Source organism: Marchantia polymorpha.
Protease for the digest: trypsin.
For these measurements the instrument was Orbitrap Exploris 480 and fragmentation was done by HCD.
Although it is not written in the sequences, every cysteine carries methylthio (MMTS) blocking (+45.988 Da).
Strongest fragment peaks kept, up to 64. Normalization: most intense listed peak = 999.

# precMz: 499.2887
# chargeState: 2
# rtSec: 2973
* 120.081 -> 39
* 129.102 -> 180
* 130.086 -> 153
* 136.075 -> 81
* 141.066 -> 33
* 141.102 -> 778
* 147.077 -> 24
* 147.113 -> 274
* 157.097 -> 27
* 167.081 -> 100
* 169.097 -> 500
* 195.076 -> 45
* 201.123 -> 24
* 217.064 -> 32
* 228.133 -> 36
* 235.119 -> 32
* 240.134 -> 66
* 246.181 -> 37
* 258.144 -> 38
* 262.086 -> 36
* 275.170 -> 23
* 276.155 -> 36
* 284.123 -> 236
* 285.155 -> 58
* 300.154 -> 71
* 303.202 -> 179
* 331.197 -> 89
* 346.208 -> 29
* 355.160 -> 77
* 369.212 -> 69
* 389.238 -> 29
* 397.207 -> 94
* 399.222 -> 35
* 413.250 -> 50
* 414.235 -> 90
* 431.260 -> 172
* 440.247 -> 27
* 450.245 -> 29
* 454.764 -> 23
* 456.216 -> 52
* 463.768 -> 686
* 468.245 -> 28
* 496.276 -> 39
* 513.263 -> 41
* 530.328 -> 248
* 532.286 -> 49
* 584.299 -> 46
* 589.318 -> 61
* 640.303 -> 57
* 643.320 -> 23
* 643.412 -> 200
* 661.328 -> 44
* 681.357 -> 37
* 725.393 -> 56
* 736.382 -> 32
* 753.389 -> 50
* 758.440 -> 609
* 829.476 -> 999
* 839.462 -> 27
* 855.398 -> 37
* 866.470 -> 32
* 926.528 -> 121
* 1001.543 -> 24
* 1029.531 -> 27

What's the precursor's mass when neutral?
By the relation M = (m/z − 1.00728) × 2, M is 996.563 Da.

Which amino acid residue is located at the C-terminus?
K (lysine).

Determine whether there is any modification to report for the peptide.
No, there is none to report.

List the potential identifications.
APADIVQGVK [almost certain]

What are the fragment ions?
147.113  y1+
246.181  y2+
303.202  y3+
431.260  y4+
530.328  y5+
643.412  y6+
758.440  y7+
829.476  y8+
926.528  y9+
463.768  y9++
169.097  b2+
240.134  b3+
355.160  b4+
468.245  b5+
129.102  y1-H2O+
130.086  y1-NH3+
413.250  y4-H2O+
414.235  y4-NH3+
454.764  y9-H2O++
141.102  a2+
440.247  a5+
157.097  internal GV
228.133  internal VQ
284.123  internal PAD
285.155  internal VQG
300.154  internal ADI
397.207  internal PADI
399.222  internal ADIV
496.276  internal PADIV

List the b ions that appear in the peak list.
b2, b3, b4 and b5.

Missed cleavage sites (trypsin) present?
No.

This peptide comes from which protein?
valine--tRNA ligase (AXG93_723s1110, A0A176VBH3), residues 981 to 990.

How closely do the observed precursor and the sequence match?
The mass error is +2.5 ppm, as the calculated m/z is 499.2875.